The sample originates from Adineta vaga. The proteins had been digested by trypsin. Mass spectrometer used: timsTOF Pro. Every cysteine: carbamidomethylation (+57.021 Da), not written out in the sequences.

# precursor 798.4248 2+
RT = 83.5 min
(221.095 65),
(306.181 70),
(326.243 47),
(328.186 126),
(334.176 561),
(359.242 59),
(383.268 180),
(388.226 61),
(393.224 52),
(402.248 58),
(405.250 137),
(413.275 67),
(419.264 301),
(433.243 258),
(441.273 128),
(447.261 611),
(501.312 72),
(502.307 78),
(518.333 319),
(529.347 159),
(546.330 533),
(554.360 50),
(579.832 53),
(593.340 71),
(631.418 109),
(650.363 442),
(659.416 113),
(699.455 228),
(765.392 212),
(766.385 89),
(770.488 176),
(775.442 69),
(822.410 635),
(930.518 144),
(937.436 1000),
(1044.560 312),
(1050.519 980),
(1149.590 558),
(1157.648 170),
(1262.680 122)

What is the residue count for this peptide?
15 residues.

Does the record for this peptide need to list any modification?
Yes, report deamidation on N9.

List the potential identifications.
YGIIVIDGN[Deamidated]GSLFAR
Assignment confidence: 99%

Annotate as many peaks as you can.
937.436 [y9] | 1050.519 [y10] | 822.410 [y8] | 447.261 [b4] | 334.176 [b3] | 1149.590 [y11] | 546.330 [b5] | 650.363 [y6] | 518.333 [a5] | 419.264 [a4] | 765.392 [y7] | 383.268 [GIIV internal] | 441.273 [IVID internal] | 328.186 [VID internal] | 1262.680 [y12] | 659.416 [b6] | 631.418 [a6] | 593.340 [y5] | 306.181 [a3] | 221.095 [b2] | 393.224 [y3] | 326.243 [IIV internal]

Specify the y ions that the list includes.
y3, y5, y6, y7, y8, y9, y10, y11 and y12.

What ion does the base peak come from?
m/z 937.436 is labelled y9, which refers to the last 9 residues (DGNGSLFAR), charge 1+.